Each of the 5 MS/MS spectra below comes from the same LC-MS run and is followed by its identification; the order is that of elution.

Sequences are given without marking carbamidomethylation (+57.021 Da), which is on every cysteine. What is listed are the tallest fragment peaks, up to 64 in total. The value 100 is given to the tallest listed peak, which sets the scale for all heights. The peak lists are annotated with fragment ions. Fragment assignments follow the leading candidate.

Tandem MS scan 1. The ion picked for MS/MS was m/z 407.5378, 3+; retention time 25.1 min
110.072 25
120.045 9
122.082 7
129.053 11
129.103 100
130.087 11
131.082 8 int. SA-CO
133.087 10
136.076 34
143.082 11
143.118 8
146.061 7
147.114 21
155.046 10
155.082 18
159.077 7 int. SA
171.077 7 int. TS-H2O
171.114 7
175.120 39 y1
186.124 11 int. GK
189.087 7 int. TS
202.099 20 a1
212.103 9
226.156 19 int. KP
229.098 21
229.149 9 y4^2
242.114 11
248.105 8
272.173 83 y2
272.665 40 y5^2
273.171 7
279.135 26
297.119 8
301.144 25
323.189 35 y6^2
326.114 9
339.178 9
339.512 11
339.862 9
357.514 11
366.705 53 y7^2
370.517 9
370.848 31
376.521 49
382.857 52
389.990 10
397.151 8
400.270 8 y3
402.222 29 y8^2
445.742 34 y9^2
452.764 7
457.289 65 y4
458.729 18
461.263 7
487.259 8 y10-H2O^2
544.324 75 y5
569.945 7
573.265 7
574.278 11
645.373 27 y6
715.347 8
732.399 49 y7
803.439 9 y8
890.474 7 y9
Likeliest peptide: [+43.0058]-WTSASTSGKPR [99%]
Matched intensity: 49%

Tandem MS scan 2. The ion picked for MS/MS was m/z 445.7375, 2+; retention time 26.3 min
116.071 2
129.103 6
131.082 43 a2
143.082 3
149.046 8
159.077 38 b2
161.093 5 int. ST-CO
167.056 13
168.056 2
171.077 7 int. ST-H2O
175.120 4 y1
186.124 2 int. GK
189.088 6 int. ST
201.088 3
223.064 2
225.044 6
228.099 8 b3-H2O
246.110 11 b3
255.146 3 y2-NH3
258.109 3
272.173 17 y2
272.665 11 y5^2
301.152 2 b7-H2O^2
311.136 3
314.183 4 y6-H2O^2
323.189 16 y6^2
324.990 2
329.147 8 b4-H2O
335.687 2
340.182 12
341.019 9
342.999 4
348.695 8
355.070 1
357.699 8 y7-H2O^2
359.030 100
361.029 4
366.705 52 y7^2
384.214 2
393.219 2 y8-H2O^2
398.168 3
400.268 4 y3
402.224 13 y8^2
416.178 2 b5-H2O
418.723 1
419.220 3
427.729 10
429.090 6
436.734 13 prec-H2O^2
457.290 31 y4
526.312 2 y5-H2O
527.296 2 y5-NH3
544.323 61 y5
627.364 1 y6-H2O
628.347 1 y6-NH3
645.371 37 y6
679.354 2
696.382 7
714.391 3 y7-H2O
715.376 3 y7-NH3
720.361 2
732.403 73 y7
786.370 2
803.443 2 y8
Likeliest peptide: SASTSGKPR [99%]
Matched intensity: 68%

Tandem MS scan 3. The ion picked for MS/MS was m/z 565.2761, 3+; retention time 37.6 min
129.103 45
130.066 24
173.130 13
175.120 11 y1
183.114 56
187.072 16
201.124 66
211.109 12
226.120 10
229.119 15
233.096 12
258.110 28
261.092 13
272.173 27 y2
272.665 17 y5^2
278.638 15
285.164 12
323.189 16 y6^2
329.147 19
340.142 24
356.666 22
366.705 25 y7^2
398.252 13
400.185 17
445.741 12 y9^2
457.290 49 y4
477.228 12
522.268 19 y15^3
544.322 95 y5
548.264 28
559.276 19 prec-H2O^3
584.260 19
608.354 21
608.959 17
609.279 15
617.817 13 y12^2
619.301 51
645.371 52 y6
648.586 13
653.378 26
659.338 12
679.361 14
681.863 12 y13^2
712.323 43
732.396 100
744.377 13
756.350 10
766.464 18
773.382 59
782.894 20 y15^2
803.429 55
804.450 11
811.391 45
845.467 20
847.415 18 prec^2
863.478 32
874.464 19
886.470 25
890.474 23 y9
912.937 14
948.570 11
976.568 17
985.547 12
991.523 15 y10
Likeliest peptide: ESDKGWTSASTSGKPR [99%]
Matched intensity: 27%

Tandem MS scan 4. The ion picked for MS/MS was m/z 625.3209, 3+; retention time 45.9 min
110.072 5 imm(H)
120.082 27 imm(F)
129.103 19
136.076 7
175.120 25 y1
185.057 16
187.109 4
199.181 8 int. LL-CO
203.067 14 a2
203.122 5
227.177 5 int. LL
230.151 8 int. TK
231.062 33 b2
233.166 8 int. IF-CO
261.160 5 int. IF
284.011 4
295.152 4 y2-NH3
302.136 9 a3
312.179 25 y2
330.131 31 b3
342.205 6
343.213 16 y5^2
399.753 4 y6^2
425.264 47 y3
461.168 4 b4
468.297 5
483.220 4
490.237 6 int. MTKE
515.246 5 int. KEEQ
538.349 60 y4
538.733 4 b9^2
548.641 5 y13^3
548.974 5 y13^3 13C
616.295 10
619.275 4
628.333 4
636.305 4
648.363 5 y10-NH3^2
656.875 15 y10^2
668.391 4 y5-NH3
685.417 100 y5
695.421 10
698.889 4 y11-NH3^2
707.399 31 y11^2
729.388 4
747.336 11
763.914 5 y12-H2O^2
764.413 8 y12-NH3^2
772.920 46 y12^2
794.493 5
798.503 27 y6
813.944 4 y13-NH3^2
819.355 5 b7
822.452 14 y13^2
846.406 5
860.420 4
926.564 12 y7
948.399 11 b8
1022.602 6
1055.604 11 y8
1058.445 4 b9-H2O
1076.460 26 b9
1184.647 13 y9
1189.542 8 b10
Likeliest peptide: DDVMTKEEQIFLLHR [99%]
Matched intensity: 84%

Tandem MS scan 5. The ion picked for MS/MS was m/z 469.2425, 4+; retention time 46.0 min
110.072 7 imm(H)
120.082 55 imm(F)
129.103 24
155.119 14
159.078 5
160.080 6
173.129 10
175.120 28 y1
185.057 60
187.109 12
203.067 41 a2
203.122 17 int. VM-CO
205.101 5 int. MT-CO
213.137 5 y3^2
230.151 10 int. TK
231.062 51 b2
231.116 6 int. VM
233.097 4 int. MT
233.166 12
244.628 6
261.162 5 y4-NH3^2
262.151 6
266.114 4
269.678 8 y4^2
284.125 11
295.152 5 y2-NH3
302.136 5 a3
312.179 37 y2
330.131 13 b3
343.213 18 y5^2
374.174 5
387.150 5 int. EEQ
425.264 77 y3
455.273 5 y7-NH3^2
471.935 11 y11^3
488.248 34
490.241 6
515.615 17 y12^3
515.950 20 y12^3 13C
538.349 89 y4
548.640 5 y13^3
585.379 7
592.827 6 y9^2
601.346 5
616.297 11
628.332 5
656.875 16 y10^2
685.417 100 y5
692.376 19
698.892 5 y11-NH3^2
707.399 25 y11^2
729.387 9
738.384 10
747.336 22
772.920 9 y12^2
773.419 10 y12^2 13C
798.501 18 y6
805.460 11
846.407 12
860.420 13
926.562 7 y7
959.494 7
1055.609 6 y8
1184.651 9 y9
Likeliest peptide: DDVMTKEEQIFLLHR [99%]
Matched intensity: 69%

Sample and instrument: The biological source of the sample is Homo sapiens. The peptide ions were fragmented by HCD.